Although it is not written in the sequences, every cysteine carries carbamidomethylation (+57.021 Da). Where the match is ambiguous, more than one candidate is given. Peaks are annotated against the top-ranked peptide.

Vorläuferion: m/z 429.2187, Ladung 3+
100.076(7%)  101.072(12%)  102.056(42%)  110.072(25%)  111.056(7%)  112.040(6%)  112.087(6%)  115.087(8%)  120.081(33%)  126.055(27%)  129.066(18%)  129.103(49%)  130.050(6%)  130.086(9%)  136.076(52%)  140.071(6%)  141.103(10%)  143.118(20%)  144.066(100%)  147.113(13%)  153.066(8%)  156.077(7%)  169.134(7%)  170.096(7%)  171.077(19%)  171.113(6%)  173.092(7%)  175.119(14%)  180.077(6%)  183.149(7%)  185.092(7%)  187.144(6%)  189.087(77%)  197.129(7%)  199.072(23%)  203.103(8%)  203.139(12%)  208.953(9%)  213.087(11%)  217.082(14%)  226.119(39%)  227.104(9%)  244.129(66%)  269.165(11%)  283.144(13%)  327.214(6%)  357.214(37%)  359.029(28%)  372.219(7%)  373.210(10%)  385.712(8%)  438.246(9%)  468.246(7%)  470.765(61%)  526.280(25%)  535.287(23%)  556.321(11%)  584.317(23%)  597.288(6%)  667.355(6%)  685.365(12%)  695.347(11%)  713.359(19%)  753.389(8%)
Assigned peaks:
- 147.113: y1 +K
- 244.129: y2 +N[Ammonia-loss]
- 357.214: y3 +L
- 385.712: y6++ +RQE
- 470.765: y8++ +GL
- 535.287: y9++ +E
- 217.082: b2 +DT
- 129.103: y1-H2O
- 130.086: y1-NH3
- 226.119: y2-H2O
- 227.104: y2-NH3
- 468.246: y4-H2O
- 597.288: y5-NH3
- 753.389: y6-NH3
- 526.280: y9-H2O++
- 199.072: b2-H2O
- 189.087: a2
- 327.214: int(GLR)
- 101.072: immonium Q
- 102.056: immonium E
- 112.087: immonium R-NH3
Rank 1: DTEGLRQELN[Ammonia-loss]K
Match confidence: 75%
Alternatives: something unlisted [25%]
Precursor neutral mass: 1284.634 Da

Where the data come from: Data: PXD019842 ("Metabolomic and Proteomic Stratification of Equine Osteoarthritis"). The sample was sourced from Equus caballus. Conditions of this sample: material: synovial fluid; extract: ProteoMiner depleted. Proteolytic enzyme: trypsin. Measured on Q Exactive.